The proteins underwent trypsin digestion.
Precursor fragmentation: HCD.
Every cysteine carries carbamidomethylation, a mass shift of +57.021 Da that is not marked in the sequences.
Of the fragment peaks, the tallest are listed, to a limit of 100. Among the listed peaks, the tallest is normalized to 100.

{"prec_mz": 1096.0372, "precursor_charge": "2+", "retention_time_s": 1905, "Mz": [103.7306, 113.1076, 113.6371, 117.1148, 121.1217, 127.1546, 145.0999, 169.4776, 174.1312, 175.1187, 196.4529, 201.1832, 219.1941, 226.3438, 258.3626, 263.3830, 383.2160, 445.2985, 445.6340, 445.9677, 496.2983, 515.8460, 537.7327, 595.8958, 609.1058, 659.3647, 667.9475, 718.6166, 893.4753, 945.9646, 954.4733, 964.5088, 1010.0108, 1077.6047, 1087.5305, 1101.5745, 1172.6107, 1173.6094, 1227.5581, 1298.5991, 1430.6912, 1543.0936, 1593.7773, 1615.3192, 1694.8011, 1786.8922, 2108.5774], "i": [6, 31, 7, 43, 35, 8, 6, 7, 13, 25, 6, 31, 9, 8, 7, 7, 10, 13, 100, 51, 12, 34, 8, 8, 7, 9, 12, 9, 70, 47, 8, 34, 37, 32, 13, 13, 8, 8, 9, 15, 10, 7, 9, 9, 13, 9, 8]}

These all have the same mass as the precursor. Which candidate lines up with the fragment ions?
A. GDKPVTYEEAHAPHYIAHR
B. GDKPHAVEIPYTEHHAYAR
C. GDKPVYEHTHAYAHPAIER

Candidate A: GDKPVTYEEAHAPHYIAHR. Count of matched b and y ions: 14 for A, 3 for B and 4 for C.

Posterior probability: 99%
Interpreted peaks: 175.1187 y1 | 383.2160 y3 | 496.2983 y4 | 659.3647 y5 | 893.4753 y7 | 945.9646 y16^2+ | 964.5088 y8 | 1010.0108 y17^2+ | 1087.5305 precursor-17^2+ | 1101.5745 y9 | 1172.6107 y10 | 1173.6094 y10 iso1 | 1227.5581 b11 | 1298.5991 b12 | 1430.6912 y12 | 1694.8011 y14